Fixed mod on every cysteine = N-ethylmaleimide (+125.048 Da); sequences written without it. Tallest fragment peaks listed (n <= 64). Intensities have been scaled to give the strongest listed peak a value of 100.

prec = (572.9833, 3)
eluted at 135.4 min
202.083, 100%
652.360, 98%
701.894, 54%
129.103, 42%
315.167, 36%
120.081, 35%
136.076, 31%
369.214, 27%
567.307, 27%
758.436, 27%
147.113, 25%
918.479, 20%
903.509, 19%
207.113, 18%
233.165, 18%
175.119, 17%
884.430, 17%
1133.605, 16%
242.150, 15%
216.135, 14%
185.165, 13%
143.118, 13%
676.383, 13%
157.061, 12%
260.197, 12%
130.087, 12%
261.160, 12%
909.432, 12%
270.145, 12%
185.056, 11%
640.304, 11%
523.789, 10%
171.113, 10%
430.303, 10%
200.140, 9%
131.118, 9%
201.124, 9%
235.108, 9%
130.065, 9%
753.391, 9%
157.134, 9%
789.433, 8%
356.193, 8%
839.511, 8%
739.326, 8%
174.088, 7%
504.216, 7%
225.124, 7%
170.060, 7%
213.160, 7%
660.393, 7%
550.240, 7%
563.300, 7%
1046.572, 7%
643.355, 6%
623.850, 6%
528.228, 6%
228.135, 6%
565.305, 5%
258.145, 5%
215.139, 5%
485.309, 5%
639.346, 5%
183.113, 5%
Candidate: SNLVGISKEETEGLLK
How sure: very strong
Other possibilities: none
Molecular formula: C74H129N19O27 | Theoretical neutral mass: 1715.9305 Da | Precursor error: -1.4 ppm | Cleavages seen: 12 of 15 | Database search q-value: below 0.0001 | Stretches of unproven order: S1-N2, T11-E12, G13-L14
Fragment assignments: 129.103 (y1-H2O), 130.087 (y1-NH3), 143.118 (int. GI-CO), 147.113 (y1), 171.113 (int. GI), 174.088 (a2), 183.113 (int. IS-H2O), 185.056 (b2-NH3), 185.165 (int. LV-CO), 200.140 (int. NL-CO), 201.124 (int. IS), 202.083 (b2), 213.160 (int. LV), 216.135 (int. SK), 228.135 (int. NL), 258.145 (int. KE), 260.197 (y2), 315.167 (b3), 430.303 (y4), 523.789 (y9++), 567.307 (y10++), 623.850 (y11++), 652.360 (y12++), 660.393 (y6), 701.894 (y13++), 758.436 (y14++), 789.433 (y7), 918.479 (y8), 1046.572 (y9), 1133.605 (y10)
Another precursor seems to contribute: LQNILM(+15.99)QLR, 2+, precursor 572.83. Ions: 175.119 (y1), 242.150 (b2), 356.193 (b3), 563.300 (y4), 676.383 (y5), 903.509 (y7)

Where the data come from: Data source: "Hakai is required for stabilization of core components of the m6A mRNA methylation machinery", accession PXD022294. Biological source: Drosophila melanogaster. The sample: strain: S2R+; material: cells; genotype: control knockdown (lacZ dsRNA). Proteins were subjected to digestion with trypsin. Instrument = Q Exactive Plus; fragmentation = HCD.